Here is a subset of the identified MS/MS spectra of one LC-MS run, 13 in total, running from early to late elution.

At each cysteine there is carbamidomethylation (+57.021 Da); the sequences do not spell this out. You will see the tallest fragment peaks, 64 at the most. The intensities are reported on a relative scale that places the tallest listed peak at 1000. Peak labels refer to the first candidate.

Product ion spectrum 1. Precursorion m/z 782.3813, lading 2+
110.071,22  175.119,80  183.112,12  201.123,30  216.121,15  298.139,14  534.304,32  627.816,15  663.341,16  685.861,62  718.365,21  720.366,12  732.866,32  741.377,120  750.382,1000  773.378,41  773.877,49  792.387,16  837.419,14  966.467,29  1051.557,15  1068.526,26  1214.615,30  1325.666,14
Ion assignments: {"175.119": "y(1) +R", "837.419": "b(7)", "966.467": "b(8) +E", "534.304": "y(4)-CH4SO", "663.341": "y(5)-CH4SO", "792.387": "y(6)-CH4SO", "298.139": "b(3)-H2O", "201.123": "a(2)", "750.382": "precursor-CH4SO²⁺", "773.378": "precursor-H2O²⁺", "773.877": "precursor-NH3²⁺", "110.071": "H immonium"}
Plausible peptides:
1. EVSVHREEIYM[+15.9949]R [0.90]
Monoisotopic mass: 1562.7511 Da
Mass error: -2.0 ppm
Intensity explained: 78%
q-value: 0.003
Order not fixed by the main ion series: E1-E7, I9-M11

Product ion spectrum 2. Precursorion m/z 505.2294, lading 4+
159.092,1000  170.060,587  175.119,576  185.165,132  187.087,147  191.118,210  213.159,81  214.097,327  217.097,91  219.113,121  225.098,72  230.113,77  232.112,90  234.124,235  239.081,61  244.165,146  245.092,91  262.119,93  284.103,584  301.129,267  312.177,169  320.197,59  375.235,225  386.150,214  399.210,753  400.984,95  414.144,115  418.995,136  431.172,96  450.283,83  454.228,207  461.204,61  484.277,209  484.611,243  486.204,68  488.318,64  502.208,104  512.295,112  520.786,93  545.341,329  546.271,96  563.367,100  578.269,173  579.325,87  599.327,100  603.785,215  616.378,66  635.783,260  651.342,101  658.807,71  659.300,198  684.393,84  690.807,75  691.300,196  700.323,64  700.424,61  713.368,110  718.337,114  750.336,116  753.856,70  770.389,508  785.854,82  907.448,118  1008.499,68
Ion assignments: {"175.119": "y(1) +R", "312.177": "y(2) +H", "399.210": "y(3) +S", "512.295": "y(4) +L", "599.327": "y(5) +S", "713.368": "y(6) +N", "770.389": "y(7) +G", "907.448": "y(8) +H", "454.228": "y(8)²⁺", "1008.499": "y(9) +T", "578.269": "y(10)²⁺ +M[+15.9949]", "635.783": "y(11)²⁺ +D", "750.336": "y(13)²⁺ +TQ", "785.854": "y(14)²⁺ +A", "301.129": "b(2) +WN", "546.271": "y(10)-CH4SO²⁺", "603.785": "y(11)-CH4SO²⁺", "690.807": "y(12)-H2O²⁺", "691.300": "y(12)-NH3²⁺", "718.337": "y(13)-CH4SO²⁺", "753.856": "y(14)-CH4SO²⁺", "284.103": "b(2)-NH3", "431.172": "b(3)-NH3", "502.208": "b(4)-NH3", "191.118": "internal FA-CO", "219.113": "internal FA", "225.098": "internal SH", "230.113": "internal TQ", "234.124": "internal NF-CO", "262.119": "internal NF", "386.150": "internal M[+15.9949]TH", "159.092": "W immonium"}
Plausible peptides:
1. WNFATQDM[+15.9949]THGNSLSHR [0.99]
Monoisotopic mass: 2016.8861 Da
Mass error: +1.2 ppm
Intensity explained: 62%
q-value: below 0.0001
Order not fixed by the main ion series: W1-N2, T5-Q6

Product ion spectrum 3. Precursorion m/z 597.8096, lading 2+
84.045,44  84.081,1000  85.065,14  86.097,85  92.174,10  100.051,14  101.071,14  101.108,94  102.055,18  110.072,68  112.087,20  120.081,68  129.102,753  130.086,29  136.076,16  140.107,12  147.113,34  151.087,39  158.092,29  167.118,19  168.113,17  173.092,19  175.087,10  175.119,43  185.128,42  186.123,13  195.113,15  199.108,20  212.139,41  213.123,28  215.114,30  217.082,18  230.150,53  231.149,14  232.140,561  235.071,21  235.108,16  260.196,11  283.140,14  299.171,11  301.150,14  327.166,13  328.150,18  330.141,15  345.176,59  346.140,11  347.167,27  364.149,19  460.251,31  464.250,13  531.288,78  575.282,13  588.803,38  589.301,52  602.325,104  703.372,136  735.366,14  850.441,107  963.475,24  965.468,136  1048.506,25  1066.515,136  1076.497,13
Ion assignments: {"175.119": "y(1) +R", "232.140": "y(2) +G", "347.167": "y(3) +D", "460.251": "y(4) +L", "531.288": "y(5) +A", "602.325": "y(6) +A", "703.372": "y(7) +T", "850.441": "y(8) +F", "965.468": "y(9) +D", "1066.515": "y(10) +T", "230.150": "b(2) +KT", "345.176": "b(3) +D", "735.366": "b(7)", "963.475": "b(9) +LD", "158.092": "y(1)-NH3", "215.114": "y(2)-NH3", "330.141": "y(3)-NH3", "1048.506": "y(10)-H2O", "212.139": "b(2)-H2O", "213.123": "b(2)-NH3", "327.166": "b(3)-H2O", "328.150": "b(3)-NH3", "575.282": "b(5)-H2O", "101.108": "a(1)", "588.803": "precursor-H2O²⁺", "589.301": "precursor-NH3²⁺", "173.092": "internal TA", "185.128": "internal AL", "217.082": "internal TD", "346.140": "internal TDF-H2O", "364.149": "internal TDF", "84.081": "K-NH3 immonium", "86.097": "L/I immonium", "112.087": "R-NH3 immonium", "120.081": "F immonium"}
Plausible peptides:
1. KTDFTAALDGR [0.99]
Monoisotopic mass: 1193.6041 Da
Mass error: +0.5 ppm
Intensity explained: 71%
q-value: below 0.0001
Order not fixed by the main ion series: none

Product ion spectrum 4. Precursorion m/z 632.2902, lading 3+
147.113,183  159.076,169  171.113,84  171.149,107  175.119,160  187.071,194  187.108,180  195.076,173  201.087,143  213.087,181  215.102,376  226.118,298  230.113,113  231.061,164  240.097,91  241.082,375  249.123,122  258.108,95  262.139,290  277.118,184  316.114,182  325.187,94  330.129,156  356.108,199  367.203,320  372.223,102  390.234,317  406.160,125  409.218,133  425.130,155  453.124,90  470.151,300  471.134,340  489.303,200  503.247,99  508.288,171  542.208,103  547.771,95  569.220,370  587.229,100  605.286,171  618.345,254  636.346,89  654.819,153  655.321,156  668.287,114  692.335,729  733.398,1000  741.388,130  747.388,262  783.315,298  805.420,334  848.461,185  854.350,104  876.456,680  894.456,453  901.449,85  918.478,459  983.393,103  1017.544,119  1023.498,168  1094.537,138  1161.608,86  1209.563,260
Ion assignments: {"147.113": "y(1) +K", "262.139": "y(2) +D", "390.234": "y(3) +K", "489.303": "y(4) +V", "618.345": "y(5) +E", "747.388": "y(6) +E", "894.456": "y(7) +F", "1023.498": "y(8) +E", "1094.537": "y(9) +A", "547.771": "y(9)²⁺", "1209.563": "y(10) +D", "605.286": "y(10)²⁺", "654.819": "y(11)²⁺ +V", "258.108": "b(2) +QE", "587.229": "b(5) +DDV", "372.223": "y(3)-H2O", "187.108": "y(3)-NH3²⁺", "503.247": "y(8)-H2O²⁺", "240.097": "b(2)-H2O", "241.082": "b(2)-NH3", "356.108": "b(3)-NH3", "470.151": "b(4)-H2O", "471.134": "b(4)-NH3", "569.220": "b(5)-H2O", "668.287": "b(6)-H2O", "783.315": "b(7)-H2O", "854.350": "b(8)-H2O", "983.393": "b(9)-H2O", "230.113": "a(2)", "159.076": "internal DA-CO", "187.071": "internal DA", "201.087": "internal AE", "215.102": "internal DV", "231.061": "internal DD", "249.123": "internal EF-CO", "277.118": "internal EF", "316.114": "internal DAE", "330.129": "internal DDV", "406.160": "internal EFE", "655.321": "y(11)²⁺ isotope"}
Plausible peptides:
1. QEDDVVDAEFEEVKDK [0.99]
Monoisotopic mass: 1893.8480 Da
Mass error: +0.4 ppm
Intensity explained: 57%
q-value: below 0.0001
Order not fixed by the main ion series: Q1-E2, D3-V5
Apparently also in the isolation window: RTYGVDLAVGQPQVAYR [z=3] - y(1) 175.119, y(3) 409.218, y(4) 508.288, y(5) 636.346, b(6) 692.335, y(6) 733.398, b(7) 805.420, b(8) 876.456, y(8) 918.478, y(9) 1017.544

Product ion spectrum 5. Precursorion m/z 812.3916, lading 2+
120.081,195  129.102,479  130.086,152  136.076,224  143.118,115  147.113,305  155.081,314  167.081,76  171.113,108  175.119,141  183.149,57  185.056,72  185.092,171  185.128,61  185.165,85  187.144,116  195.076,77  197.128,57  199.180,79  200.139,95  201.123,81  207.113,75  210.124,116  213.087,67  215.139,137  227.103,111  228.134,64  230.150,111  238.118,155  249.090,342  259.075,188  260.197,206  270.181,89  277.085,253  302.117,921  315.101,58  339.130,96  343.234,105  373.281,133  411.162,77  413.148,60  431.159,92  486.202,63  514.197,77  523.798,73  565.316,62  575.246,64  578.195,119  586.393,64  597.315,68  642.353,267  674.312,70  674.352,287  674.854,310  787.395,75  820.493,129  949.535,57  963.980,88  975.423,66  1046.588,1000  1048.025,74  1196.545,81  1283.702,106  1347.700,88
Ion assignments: {"147.113": "y(1) +K", "260.197": "y(2) +L", "373.281": "y(3) +L", "586.393": "y(5) +NV", "820.493": "y(7) +SF", "949.535": "y(8) +E", "1046.588": "y(9) +P", "523.798": "y(9)²⁺", "597.315": "y(10)²⁺ +M[+15.9949]", "1347.700": "y(12) +PG", "674.352": "y(12)²⁺", "277.085": "b(2) +M[+15.9949]E", "431.159": "b(4) +PG", "578.195": "b(5) +M[+15.9949]", "129.102": "y(1)-H2O", "130.086": "y(1)-NH3", "565.316": "y(10)-CH4SO²⁺", "1283.702": "y(12)-CH4SO", "642.353": "y(12)-CH4SO²⁺", "213.087": "b(2)-CH4SO", "259.075": "b(2)-H2O", "413.148": "b(4)-H2O", "514.197": "b(5)-CH4SO", "249.090": "a(2)", "302.117": "internal PGM[+15.9949]", "575.246": "internal PESFN", "674.312": "internal PESFNV", "120.081": "F immonium", "674.854": "y(12)²⁺ isotope"}
Plausible peptides:
1. M[+15.9949]EPGM[+15.9949]PESFNVLLK [0.99]
Monoisotopic mass: 1622.7684 Da
Mass error: +0.1 ppm
Intensity explained: 64%
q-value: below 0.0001
Order not fixed by the main ion series: M1-E2, P3-G4, S8-F9, N10-V11

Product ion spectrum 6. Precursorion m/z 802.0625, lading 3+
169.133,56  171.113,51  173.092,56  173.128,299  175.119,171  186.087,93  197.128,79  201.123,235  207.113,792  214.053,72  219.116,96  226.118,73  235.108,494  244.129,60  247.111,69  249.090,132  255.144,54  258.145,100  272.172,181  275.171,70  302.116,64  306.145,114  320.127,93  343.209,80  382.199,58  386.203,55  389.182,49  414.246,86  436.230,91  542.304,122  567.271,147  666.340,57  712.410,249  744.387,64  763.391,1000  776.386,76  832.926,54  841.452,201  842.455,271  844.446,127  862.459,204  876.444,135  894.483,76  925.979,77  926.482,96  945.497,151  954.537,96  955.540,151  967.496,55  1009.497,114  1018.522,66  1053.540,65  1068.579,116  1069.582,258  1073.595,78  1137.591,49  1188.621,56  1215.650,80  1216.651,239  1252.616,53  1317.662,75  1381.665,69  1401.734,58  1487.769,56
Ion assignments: {"175.119": "y(1) +R", "436.230": "y(3) +FN", "567.271": "y(4) +M", "666.340": "y(5) +V", "763.391": "y(6) +P", "382.199": "y(6)²⁺", "862.459": "y(7) +V", "1009.497": "y(8) +M[+15.9949]", "1137.591": "y(9) +K", "1252.616": "y(10) +D", "1381.665": "y(11) +E", "776.386": "y(13)²⁺ +GI", "832.926": "y(14)²⁺ +L", "876.444": "y(15)²⁺ +S", "925.979": "y(16)²⁺ +V", "235.108": "b(2) +AY", "306.145": "b(3) +A", "945.497": "y(8)-CH4SO", "1073.595": "y(9)-CH4SO", "1188.621": "y(10)-CH4SO", "1317.662": "y(11)-CH4SO", "1487.769": "y(13)-CH4SO", "744.387": "y(13)-CH4SO²⁺", "844.446": "y(15)-CH4SO²⁺", "389.182": "b(4)-H2O", "207.113": "a(2)", "169.133": "internal VP-CO", "171.113": "internal LG", "173.092": "internal AT", "197.128": "internal VP", "219.116": "internal M[+15.9949]V-CO", "244.129": "internal DK", "247.111": "internal M[+15.9949]V", "249.090": "internal TM[+15.9949]", "302.116": "internal ATM[+15.9949]-H2O", "320.127": "internal ATM[+15.9949]", "926.482": "y(16)²⁺ isotope"}
Plausible peptides:
1. AYATM[+15.9949]VSLGIEDKM[+15.9949]VPVMFNR [0.99]
Monoisotopic mass: 2403.1637 Da
Mass error: +0.8 ppm
Intensity explained: 60%
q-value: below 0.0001
Order not fixed by the main ion series: A1-Y2, T4-M5, G9-I10, F19-N20
Apparently also in the isolation window: SLGQFNLEGIQAAPR [z=2] - b(2) 201.123, b(3) 258.145, y(2) 272.172, y(3) 343.209, b(4) 386.203, y(4) 414.246, y(5) 542.304, y(7) 712.410, y(8) 841.452, y(9) 954.537, y(10) 1068.579, y(11) 1215.650

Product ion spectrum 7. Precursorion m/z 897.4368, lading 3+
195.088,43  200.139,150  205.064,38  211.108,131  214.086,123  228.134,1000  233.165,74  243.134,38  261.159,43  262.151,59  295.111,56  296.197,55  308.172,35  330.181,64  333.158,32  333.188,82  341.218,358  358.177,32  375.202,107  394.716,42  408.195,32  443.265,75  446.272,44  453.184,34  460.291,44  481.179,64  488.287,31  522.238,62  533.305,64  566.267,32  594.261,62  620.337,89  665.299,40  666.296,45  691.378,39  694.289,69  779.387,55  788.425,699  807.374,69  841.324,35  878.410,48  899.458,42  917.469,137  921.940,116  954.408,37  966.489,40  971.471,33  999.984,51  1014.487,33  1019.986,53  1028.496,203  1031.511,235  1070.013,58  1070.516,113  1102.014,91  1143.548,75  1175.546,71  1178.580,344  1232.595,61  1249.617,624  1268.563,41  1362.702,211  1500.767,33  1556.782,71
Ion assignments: {"262.151": "y(2) +SR", "333.188": "y(3) +A", "446.272": "y(4) +L", "533.305": "y(5) +S", "620.337": "y(6) +S", "691.378": "y(7) +A", "788.425": "y(8) +P", "394.716": "y(8)²⁺", "917.469": "y(9) +E", "1031.511": "y(10) +N", "1178.580": "y(11) +F", "1249.617": "y(12) +A", "1362.702": "y(13) +I", "1556.782": "y(15) +GH", "921.940": "y(18)²⁺ +GND", "971.471": "y(19)²⁺ +V", "999.984": "y(20)²⁺ +G", "1028.496": "y(21)²⁺ +G", "1102.014": "y(22)²⁺ +M[+15.9949]", "1175.546": "y(23)²⁺ +F", "228.134": "b(2) +IN", "341.218": "b(3) +L", "488.287": "b(4) +F", "899.458": "y(9)-H2O", "1014.487": "y(10)-NH3", "1232.595": "y(12)-NH3", "1019.986": "y(21)-NH3²⁺", "1070.013": "y(22)-CH4SO²⁺", "1143.548": "y(23)-CH4SO²⁺", "211.108": "b(2)-NH3", "878.410": "b(17)-H2O²⁺", "200.139": "a(2)", "460.291": "a(4)", "195.088": "internal GH", "205.064": "internal M[+15.9949]G", "233.165": "internal LF-CO", "261.159": "internal LF", "295.111": "internal FM[+15.9949]", "308.172": "internal GHI", "333.158": "internal AFN", "375.202": "internal NLF", "408.195": "internal LFM[+15.9949]", "522.238": "internal NLFM[+15.9949]", "1070.516": "y(22)-CH4SO²⁺ isotope"}
Plausible peptides:
1. INLFM[+15.9949]GGVGNDGHIAFNEPASSLASR [0.99]
Monoisotopic mass: 2689.2918 Da
Mass error: -1.2 ppm
Intensity explained: 85%
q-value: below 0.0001
Order not fixed by the main ion series: I1-N2, G9-D11, G12-H13, S25-R26

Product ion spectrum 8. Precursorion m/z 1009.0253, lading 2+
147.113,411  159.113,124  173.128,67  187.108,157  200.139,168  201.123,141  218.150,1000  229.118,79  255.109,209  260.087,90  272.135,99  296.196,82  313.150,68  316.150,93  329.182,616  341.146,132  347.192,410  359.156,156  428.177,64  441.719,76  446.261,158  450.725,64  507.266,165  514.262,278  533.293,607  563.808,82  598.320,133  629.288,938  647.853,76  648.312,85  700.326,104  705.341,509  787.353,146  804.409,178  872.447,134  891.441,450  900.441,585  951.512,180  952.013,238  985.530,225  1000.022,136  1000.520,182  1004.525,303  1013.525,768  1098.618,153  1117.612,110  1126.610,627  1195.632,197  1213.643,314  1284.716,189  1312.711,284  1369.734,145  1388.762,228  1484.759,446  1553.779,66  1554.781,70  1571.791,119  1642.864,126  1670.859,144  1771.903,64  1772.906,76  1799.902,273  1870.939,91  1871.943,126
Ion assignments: {"147.113": "y(1) +K", "218.150": "y(2) +A", "347.192": "y(3) +E", "446.261": "y(4) +V", "533.293": "y(5) +S", "705.341": "y(7) +GD", "804.409": "y(8) +V", "891.441": "y(9) +S", "1004.525": "y(10) +L", "1117.612": "y(11) +I", "1388.762": "y(14) +ASL", "951.512": "y(18)²⁺", "272.135": "b(2) +DR", "514.262": "b(4) +IE", "629.288": "b(5) +D", "700.326": "b(6) +A", "787.353": "b(7) +S", "900.441": "b(8) +L", "1013.525": "b(9) +I", "507.266": "b(9)²⁺", "1126.610": "b(10) +L", "563.808": "b(10)²⁺", "1213.643": "b(11) +S", "1312.711": "b(12) +V", "1369.734": "b(13) +G", "1484.759": "b(14) +D", "1571.791": "b(15) +S", "1670.859": "b(16) +V", "1799.902": "b(17) +E", "1870.939": "b(18) +A", "200.139": "y(2)-H2O", "201.123": "y(2)-NH3", "329.182": "y(3)-H2O", "255.109": "b(2)-NH3", "1195.632": "b(11)-H2O", "598.320": "b(11)-H2O²⁺", "647.853": "b(12)-H2O²⁺", "1553.779": "b(15)-H2O", "872.447": "a(8)", "985.530": "a(9)", "1098.618": "a(10)", "1284.716": "a(12)", "1642.864": "a(16)", "1771.903": "a(17)", "1000.022": "precursor-H2O²⁺", "1000.520": "precursor-NH3²⁺", "159.113": "internal SV-CO", "187.108": "internal SV", "229.118": "internal VE", "260.087": "internal GDS", "316.150": "internal SVE", "359.156": "internal SVGD", "952.013": "y(18)²⁺ isotope", "1554.781": "b(15)-H2O isotope", "1772.906": "a(17) isotope", "1871.943": "b(18) isotope"}
Plausible peptides:
1. DRIEDASLILSVGDSVEAK [0.99]
Monoisotopic mass: 2016.0375 Da
Mass error: -0.7 ppm
Intensity explained: 96%
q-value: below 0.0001
Order not fixed by the main ion series: I3-E4

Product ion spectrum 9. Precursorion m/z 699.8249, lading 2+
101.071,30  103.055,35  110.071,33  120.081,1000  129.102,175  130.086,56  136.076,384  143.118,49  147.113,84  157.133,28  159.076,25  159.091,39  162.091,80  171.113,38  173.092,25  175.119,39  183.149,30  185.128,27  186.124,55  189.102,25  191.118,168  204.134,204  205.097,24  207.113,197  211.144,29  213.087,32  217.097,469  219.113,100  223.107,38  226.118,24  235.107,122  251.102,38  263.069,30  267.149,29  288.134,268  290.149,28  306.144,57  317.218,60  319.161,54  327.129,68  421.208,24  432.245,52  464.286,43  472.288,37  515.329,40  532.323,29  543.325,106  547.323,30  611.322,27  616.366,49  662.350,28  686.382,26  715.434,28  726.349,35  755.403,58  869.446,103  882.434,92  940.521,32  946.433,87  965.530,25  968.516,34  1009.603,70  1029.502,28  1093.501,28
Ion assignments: {"147.113": "y(1) +K", "204.134": "y(2) +G", "317.218": "y(3) +L", "464.286": "y(4) +F", "611.322": "y(5) +M[+15.9949]", "726.349": "y(6) +D", "946.433": "y(8) +GY", "1093.501": "y(9) +F", "235.107": "b(2) +FS", "306.144": "b(3) +A", "129.102": "y(1)-H2O", "130.086": "y(1)-NH3", "186.124": "y(2)-H2O", "547.323": "y(5)-CH4SO", "662.350": "y(6)-CH4SO", "882.434": "y(8)-CH4SO", "1029.502": "y(9)-CH4SO", "217.097": "b(2)-H2O", "288.134": "b(3)-H2O", "207.113": "a(2)", "143.118": "internal LG-CO", "159.076": "internal SA", "171.113": "internal LG", "191.118": "internal AF-CO", "205.097": "internal FG", "219.113": "internal AF", "263.069": "internal DM[+15.9949]", "120.081": "F immonium", "136.076": "Y immonium"}
Plausible peptides:
1. FSAFGYDM[+15.9949]FLGK [0.99]
Monoisotopic mass: 1397.6326 Da
Mass error: +1.9 ppm
Intensity explained: 73%
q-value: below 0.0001
Order not fixed by the main ion series: F1-S2, G5-Y6
Apparently also in the isolation window: RLSSVPDNVYSYVAIIDGK [z=3] - y(3) 319.161, y(4) 432.245, b(5) 543.325, y(6) 616.366, y(7) 715.434, b(7) 755.403, b(8) 869.446, y(9) 965.530, b(9) 968.516

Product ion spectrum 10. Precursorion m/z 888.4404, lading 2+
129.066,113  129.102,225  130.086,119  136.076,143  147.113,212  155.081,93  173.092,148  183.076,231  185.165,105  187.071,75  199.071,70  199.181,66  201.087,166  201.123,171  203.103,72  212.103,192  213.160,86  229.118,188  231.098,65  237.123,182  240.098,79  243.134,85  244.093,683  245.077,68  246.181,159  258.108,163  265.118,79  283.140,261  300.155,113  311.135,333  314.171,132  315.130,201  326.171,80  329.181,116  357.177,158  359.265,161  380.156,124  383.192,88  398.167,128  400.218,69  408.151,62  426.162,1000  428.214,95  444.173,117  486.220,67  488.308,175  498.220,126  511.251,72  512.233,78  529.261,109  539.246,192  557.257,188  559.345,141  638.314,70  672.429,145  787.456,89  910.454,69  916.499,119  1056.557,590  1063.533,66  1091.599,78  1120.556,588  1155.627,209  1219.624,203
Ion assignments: {"147.113": "y(1) +K", "246.181": "y(2) +V", "359.265": "y(3) +L", "488.308": "y(4) +E", "559.345": "y(5) +A", "672.429": "y(6) +L", "787.456": "y(7) +D", "916.499": "y(8) +E", "1063.533": "y(9) +M[+15.9949]", "1120.556": "y(10) +G", "1219.624": "y(11) +V", "201.087": "b(2) +EA", "258.108": "b(3) +G", "444.173": "b(5) +AD", "557.257": "b(6) +L", "129.102": "y(1)-H2O", "130.086": "y(1)-NH3", "1056.557": "y(10)-CH4SO", "1155.627": "y(11)-CH4SO", "183.076": "b(2)-H2O", "240.098": "b(3)-H2O", "311.135": "b(4)-H2O", "426.162": "b(5)-H2O", "539.246": "b(6)-H2O", "638.314": "b(7)-H2O", "173.092": "a(2)", "529.261": "a(6)", "129.066": "internal AG", "185.165": "internal LV-CO", "187.071": "internal AD", "201.123": "internal DL-CO", "213.160": "internal LV", "229.118": "internal DL", "243.134": "internal EL", "244.093": "internal GAD", "245.077": "internal ED", "300.155": "internal ADL", "314.171": "internal LAE", "315.130": "internal AGAD", "357.177": "internal GADL"}
Plausible peptides:
1. EAGADLVGM[+15.9949]EDLAELVK [0.99]
Monoisotopic mass: 1774.8659 Da
Mass error: +0.2 ppm
Intensity explained: 77%
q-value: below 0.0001
Order not fixed by the main ion series: E1-A2, A4-D5

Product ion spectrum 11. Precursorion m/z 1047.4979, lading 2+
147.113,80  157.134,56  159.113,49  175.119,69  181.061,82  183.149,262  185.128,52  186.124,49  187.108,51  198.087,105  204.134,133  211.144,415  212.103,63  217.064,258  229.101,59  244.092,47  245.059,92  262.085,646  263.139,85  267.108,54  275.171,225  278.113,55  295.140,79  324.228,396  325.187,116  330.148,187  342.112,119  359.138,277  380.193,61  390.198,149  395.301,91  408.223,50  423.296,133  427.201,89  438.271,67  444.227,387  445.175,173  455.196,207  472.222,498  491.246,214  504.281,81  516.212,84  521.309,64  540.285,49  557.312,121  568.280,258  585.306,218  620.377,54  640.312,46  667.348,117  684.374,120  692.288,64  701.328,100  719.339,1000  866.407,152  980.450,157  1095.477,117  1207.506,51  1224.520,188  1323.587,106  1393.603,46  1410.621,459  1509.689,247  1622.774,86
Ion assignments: {"147.113": "y(1) +K", "204.134": "y(2) +G", "275.171": "y(3) +A", "390.198": "y(4) +D", "491.246": "y(5) +T", "719.339": "y(7) +PM", "866.407": "y(8) +F", "980.450": "y(9) +N", "1095.477": "y(10) +D", "1224.520": "y(11) +E", "1323.587": "y(12) +V", "1410.621": "y(13) +S", "1509.689": "y(14) +V", "1622.774": "y(15) +L", "262.085": "b(2) +M[+15.9949]N", "359.138": "b(3) +P", "472.222": "b(4) +L", "585.306": "b(5) +L", "684.374": "b(6) +V", "186.124": "y(2)-H2O", "187.108": "y(2)-NH3", "701.328": "y(7)-H2O", "1393.603": "y(13)-NH3", "198.087": "b(2)-CH4SO", "245.059": "b(2)-NH3", "295.140": "b(3)-CH4SO", "342.112": "b(3)-NH3", "408.223": "b(4)-CH4SO", "455.196": "b(4)-NH3", "521.309": "b(5)-CH4SO", "568.280": "b(5)-NH3", "620.377": "b(6)-CH4SO", "667.348": "b(6)-NH3", "444.227": "a(4)", "557.312": "a(5)", "183.149": "internal PL-CO", "211.144": "internal PL", "212.103": "internal NP", "229.101": "internal PM", "244.092": "internal DAG", "324.228": "internal PLL", "325.187": "internal NPL", "330.148": "internal PMT", "423.296": "internal PLLV", "438.271": "internal NPLL", "445.175": "internal PMTD", "516.212": "internal PMTDA"}
Plausible peptides:
1. M[+15.9949]NPLLVSVEDNFPMTDAGK [0.98]
Monoisotopic mass: 2092.9809 Da
Mass error: +0.2 ppm
Intensity explained: 87%
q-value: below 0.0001
Order not fixed by the main ion series: M1-N2, P13-M14

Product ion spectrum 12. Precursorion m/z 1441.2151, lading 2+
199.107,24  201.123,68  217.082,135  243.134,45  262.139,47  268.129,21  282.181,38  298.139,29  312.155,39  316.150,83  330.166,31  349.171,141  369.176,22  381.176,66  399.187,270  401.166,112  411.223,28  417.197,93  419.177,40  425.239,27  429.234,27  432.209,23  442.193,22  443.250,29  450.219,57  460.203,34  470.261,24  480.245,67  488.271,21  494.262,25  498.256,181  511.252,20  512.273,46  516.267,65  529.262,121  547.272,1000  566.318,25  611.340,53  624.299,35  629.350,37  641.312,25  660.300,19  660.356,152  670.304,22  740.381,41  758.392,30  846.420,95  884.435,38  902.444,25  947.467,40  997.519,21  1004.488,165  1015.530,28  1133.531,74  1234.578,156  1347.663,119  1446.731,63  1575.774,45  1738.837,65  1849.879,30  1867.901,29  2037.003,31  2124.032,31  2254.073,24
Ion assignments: {"262.139": "y(2) +DK", "349.171": "y(3) +S", "450.219": "y(4) +T", "547.272": "y(5) +P", "660.356": "y(6) +I", "846.420": "y(8) +GE", "947.467": "y(9) +T", "1004.488": "y(10) +G", "1133.531": "y(11) +E", "1234.578": "y(12) +T", "1347.663": "y(13) +L", "1446.731": "y(14) +V", "1575.774": "y(15) +E", "1738.837": "y(16) +Y", "2037.003": "y(19) +GLQ", "2124.032": "y(20) +S", "217.082": "b(2) +SE", "316.150": "b(3) +V", "417.197": "b(4) +T", "516.267": "b(5) +V", "629.350": "b(6) +L", "758.392": "b(7) +E", "902.444": "b(9) +SG", "1015.530": "b(10) +L", "432.209": "y(4)-H2O", "529.262": "y(5)-H2O", "1849.879": "y(17)-NH3", "298.139": "b(3)-H2O", "399.187": "b(4)-H2O", "498.256": "b(5)-H2O", "611.340": "b(6)-H2O", "740.381": "b(7)-H2O", "884.435": "b(9)-H2O", "997.519": "b(10)-H2O", "488.271": "a(5)", "199.107": "internal PT", "201.123": "internal VT", "243.134": "internal LE", "312.155": "internal EVT-H2O", "330.166": "internal EVT", "401.166": "internal PTSD", "429.234": "internal EVTV", "443.250": "internal TVLE"}
Plausible peptides:
1. SEVTVLESGLQYEVLTEGTGEIPTSDK [0.99]
Monoisotopic mass: 2880.4128 Da
Mass error: +1.0 ppm
Intensity explained: 86%
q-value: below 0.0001
Order not fixed by the main ion series: S1-E2, G20-E21, D26-K27

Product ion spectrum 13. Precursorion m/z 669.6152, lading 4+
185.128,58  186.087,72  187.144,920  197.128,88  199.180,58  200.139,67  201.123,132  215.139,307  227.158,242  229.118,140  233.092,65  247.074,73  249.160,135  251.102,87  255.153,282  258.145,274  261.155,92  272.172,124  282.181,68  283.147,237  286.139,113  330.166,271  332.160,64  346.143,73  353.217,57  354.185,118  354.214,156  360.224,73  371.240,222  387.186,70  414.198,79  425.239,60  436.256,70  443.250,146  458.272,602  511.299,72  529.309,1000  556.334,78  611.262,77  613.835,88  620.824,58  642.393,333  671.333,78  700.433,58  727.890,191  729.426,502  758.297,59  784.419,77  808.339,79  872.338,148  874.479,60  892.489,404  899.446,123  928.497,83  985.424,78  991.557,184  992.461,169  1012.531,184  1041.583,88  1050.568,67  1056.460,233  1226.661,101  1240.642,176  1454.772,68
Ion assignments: {"371.240": "y(3) +PVR", "458.272": "y(4) +S", "529.309": "y(5) +A", "642.393": "y(6) +L", "729.426": "y(7) +S", "892.489": "y(8) +Y", "991.557": "y(9) +V", "874.479": "y(16)²⁺", "215.139": "b(2) +TI", "330.166": "b(3) +D", "443.250": "b(4) +L", "556.334": "b(5) +I", "928.497": "b(8) +KED", "1041.583": "b(9) +L", "1226.661": "b(11) +GQ", "613.835": "b(11)²⁺", "1454.772": "b(13) +ID", "727.890": "b(13)²⁺", "354.214": "y(3)-NH3", "511.299": "y(5)-H2O", "197.128": "b(2)-H2O", "425.239": "b(4)-H2O", "187.144": "a(2)", "185.128": "internal LA", "186.087": "internal GQ", "201.123": "internal SL", "229.118": "internal ID", "233.092": "internal YS-H2O", "247.074": "internal DM", "251.102": "internal YS", "258.145": "internal KE", "286.139": "internal DLG", "346.143": "internal DMV", "414.198": "internal DLGQ"}
Plausible peptides:
1. TIDLIKEDLGQIDMVVYSLASPVR [0.99]
Monoisotopic mass: 2674.4252 Da
Mass error: +2.4 ppm
Intensity explained: 68%
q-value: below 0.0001
Order not fixed by the main ion series: T1-I2, K6-D8, G10-Q11, I12-D13, M14-V15, P22-R24

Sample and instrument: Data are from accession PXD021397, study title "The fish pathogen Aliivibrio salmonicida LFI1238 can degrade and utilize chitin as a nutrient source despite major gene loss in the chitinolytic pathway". Taxon: Aliivibrio salmonicida LFI1238. Recorded for this sample: strain: LFI1238; medium: minimal medium with 1% beta-chitin as sole carbon source; time: mid-exponential phase. Digest: trypsin. Peptides were fragmented with HCD and the spectra were recorded on Q Exactive.